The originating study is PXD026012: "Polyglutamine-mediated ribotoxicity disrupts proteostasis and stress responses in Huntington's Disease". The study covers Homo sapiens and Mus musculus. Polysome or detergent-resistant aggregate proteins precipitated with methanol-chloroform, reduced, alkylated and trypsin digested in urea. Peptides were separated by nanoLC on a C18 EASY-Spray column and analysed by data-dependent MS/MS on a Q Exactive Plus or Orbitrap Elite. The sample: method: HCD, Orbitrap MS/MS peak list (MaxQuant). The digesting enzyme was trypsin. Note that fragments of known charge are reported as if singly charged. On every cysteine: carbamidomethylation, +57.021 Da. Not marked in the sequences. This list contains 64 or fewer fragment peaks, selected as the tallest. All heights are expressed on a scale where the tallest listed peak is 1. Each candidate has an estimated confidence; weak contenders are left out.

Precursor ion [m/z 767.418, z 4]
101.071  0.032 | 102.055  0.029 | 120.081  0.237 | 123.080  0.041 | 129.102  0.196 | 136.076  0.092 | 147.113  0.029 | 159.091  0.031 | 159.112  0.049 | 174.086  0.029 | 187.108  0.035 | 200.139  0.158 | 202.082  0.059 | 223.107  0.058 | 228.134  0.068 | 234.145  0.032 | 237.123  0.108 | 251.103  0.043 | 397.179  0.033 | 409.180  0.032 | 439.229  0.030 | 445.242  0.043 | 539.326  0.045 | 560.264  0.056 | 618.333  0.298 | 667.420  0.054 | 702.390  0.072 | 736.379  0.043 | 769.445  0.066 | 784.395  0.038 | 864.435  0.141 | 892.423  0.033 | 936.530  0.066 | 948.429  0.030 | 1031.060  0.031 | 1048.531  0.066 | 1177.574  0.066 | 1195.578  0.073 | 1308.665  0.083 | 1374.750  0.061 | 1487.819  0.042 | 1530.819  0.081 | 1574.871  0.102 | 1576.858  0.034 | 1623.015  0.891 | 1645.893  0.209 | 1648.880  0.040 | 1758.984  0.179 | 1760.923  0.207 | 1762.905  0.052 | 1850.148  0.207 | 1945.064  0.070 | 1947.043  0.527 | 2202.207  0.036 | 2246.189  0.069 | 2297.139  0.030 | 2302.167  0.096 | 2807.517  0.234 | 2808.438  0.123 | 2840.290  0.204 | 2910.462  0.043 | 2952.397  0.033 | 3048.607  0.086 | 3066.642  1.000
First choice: [Acetyl]-AFPHLQQPSFLLASLKADSINKPFAQR
P(correct): 0.90
Chemical formula: C142H220N38O38; Backbone bonds with an ion: 10 of 26; Source protein: Sphingomyelin phosphodiesterase 4 (Smpd4, Q6ZPR5); Protein positions: 2-28; Neutral mass: 3065.643 Da; Order not fixed by the main ion series: A1-Q6, P8-S9, K16-K22, P23-R27
Annotated peaks: 3066.642 is precursor, 618.333 is y5, 120.081 is F immonium, 1645.893 is y15, 1758.984 is y16, 864.435 is b7, 1574.871 is y14, 1308.665 is b11, 1195.578 is b10, 702.390 is b12-H2O 2+, 1177.574 is b10-H2O, 1048.531 is b9, 936.530 is y17 2+, 1374.750 is y12, 445.242 is internal PSFL, 736.379 is b6, 1487.819 is y13, 101.071 is Q immonium